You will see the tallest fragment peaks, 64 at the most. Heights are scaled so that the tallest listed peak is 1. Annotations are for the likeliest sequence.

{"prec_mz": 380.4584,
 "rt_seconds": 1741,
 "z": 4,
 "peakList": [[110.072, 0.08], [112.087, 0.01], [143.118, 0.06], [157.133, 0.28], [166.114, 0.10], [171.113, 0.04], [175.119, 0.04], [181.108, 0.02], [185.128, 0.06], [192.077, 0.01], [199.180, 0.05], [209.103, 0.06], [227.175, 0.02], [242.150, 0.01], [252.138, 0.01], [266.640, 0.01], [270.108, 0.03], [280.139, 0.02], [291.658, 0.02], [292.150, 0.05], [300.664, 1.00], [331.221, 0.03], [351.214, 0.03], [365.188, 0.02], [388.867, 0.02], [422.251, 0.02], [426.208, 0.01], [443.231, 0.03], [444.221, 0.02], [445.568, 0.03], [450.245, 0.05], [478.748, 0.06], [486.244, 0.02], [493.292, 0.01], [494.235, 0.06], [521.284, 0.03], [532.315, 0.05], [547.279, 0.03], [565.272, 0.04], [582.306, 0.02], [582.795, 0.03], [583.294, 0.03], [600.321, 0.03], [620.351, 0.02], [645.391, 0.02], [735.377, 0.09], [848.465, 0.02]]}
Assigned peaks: 110.072 imm. H, 112.087 imm. R-NH3, 143.118 internal LG-CO, 157.133 a2, 166.114 y2++, 171.113 internal LG, 175.119 y1, 181.108 internal AH-CO, 185.128 b2, 209.103 internal AH, 242.150 b3, 252.138 y4++, 270.108 internal DPG, 280.139 internal AHA, 291.658 y5-H2O++, 292.150 y5-NH3++, 300.664 y5++, 331.221 y2, 365.188 y10+++, 388.867 y11+++, 426.208 internal PGDR, 443.231 y8++, 445.568 y13+++, 478.748 y9++, 486.244 y4-NH3, 547.279 y10++, 582.306 y5-H2O, 582.795 y11++, 583.294 y5-NH3, 600.321 y5
Peptide call: ALGLAHAAVDPGDRR 99%
Calculated monoisotopic mass: 1517.8063 Da
Precursor mass error: -1.2 ppm
Share of listed intensity explained: 81%
Protein's organism: Paracoccus denitrificans
Observed mass: 1517.804 Da
Order taken from the database: A1-L2, A8-D10, G12-D13

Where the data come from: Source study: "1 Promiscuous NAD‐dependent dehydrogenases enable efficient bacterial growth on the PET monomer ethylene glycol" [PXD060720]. Material from Paracoccus denitrificans SD1 was analysed. Conditions of this sample: material: cells. Digestion enzyme: trypsin. Recorded with HCD fragmentation (instrument: Orbitrap Exploris 480).